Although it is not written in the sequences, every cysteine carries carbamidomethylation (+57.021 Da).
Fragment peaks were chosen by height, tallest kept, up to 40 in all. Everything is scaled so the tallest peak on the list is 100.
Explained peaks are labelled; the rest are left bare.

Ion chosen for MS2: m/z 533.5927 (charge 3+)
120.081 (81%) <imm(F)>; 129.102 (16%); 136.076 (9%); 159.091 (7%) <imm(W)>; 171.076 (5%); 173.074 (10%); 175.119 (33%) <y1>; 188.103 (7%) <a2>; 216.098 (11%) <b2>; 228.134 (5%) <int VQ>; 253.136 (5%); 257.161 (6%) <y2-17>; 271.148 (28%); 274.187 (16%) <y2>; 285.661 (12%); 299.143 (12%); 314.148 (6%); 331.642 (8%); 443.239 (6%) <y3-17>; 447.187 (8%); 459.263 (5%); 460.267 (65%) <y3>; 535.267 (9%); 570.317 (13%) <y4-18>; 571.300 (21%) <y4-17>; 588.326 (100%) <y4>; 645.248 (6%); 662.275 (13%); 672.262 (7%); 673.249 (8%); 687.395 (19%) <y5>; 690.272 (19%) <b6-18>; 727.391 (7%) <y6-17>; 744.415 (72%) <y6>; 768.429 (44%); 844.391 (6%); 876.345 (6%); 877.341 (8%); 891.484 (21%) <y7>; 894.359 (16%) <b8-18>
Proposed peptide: NTDETFFGVQWVR
P(correct): 0.99
Chemical formula: C73H103N19O22
Theoretical neutral mass: 1597.7525 Da
Error: +2.4 ppm
Bond coverage: 8 of 12
Protein: CD70 antigen (CD70, P32970)
Protein positions: 180-192
Measured neutral mass: 1597.756 Da

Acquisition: Sample source (organism): Homo sapiens. Protease: trypsin. The technique used to fragment the peptides was HCD.